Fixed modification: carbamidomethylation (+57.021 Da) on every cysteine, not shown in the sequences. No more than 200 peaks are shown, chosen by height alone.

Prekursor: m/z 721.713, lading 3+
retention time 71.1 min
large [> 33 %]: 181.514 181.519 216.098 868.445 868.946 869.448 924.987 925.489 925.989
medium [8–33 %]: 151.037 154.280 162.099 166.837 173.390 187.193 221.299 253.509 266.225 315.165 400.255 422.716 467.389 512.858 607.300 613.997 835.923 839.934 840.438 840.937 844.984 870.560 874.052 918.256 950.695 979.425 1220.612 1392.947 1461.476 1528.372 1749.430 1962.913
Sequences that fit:
- SGAVLGPFTILKEDQFPGMR	probable, 90%
Explained intensity: 53%; Cleavages seen: 7 of 19; Neutral mass: 2162.117 Da
Fragment matches: 607.300 [y5] | 979.425 [y8] | 1220.612 [y10] | 839.934 [y14^2] | 868.445 [y15^2] | 924.987 [y16^2] | 216.098 [b3] | 315.165 [b4] | 840.438 [y14^2+i] | 840.937 [y14^2+2i] | 868.946 [y15^2+i] | 869.448 [y15^2+2i] | 925.489 [y16^2+i] | 925.989 [y16^2+2i]

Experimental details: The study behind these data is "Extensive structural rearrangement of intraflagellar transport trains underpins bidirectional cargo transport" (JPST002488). Taxon: Chlamydomonas reinhardtii. Sample conditions: strain: CC-4422 (dhc1b-3, mt+); genotype: dhc1b-3 temperature-sensitive dynein-2 heavy chain mutant; material: cilia; treatment: 34 °C for 10 hours, in situ DSSO cross-linking; medium: Tris-acetate-phosphate (TAP); extract: DSSO cross-linked peptides, size exclusion chromatography fraction; fraction: SEC C4. For digestion, trypsin was used. The spectra were recorded on Orbitrap Eclipse.